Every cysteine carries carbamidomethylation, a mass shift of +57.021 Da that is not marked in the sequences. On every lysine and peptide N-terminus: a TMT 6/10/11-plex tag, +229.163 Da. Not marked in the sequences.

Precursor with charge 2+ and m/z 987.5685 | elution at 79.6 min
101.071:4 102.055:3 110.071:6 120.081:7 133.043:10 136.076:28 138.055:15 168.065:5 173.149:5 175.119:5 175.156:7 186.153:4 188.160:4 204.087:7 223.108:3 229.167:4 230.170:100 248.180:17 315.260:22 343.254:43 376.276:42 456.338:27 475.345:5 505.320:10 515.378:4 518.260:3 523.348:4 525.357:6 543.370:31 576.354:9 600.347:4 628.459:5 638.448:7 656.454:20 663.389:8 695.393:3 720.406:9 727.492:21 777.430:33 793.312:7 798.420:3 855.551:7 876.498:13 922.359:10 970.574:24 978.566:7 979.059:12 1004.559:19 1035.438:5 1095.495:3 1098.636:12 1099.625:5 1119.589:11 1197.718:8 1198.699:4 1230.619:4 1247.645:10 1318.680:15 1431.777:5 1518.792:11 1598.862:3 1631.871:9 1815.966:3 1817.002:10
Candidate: ILSLAQDQVGGSAEK - 99%
Mods: only the fixed ones
Calculated monoisotopic mass: 1973.1199 Da
Share of listed intensity explained: 73%
Cleavages seen: 14 of 14
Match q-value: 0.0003
Neutral mass: 1973.122 Da
Stretches of unproven order: none
Annotation:
- y1, 376.28
- y2, 505.32
- y3, 576.35
- y4, 663.39
- y5, 720.41
- y6, 777.43
- y7, 876.50
- y8, 1004.56
- y9, 1119.59
- y10, 1247.65
- y11, 1318.68
- y12, 1431.78
- y13, 1518.79
- y14, 1631.87
- b1, 343.25
- b2, 456.34
- b3, 543.37
- b4, 656.45
- b5, 727.49
- b6, 855.55
- b7, 970.57
- b8, 1098.64
- b14, 1598.86
- y10-NH3, 1230.62
- b3-H2O, 525.36
- b4-H2O, 638.45
- a1, 315.26
- a3, 515.38
- a4, 628.46
- parent-H2O++, 978.57
- parent-NH3++, 979.06
- imm. Q, 101.07
- imm. E, 102.06
- cleaved tag, 230.17

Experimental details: Source organism: Bos taurus. Conditions of this sample: material: serum; time: 12-24 h after calving; mixed groups: retained placenta and physiologic puerperium samples plus pooled internal standard. Proteins were proteolysed with trypsin. The mass spectrometer used for acquisition was Q Exactive.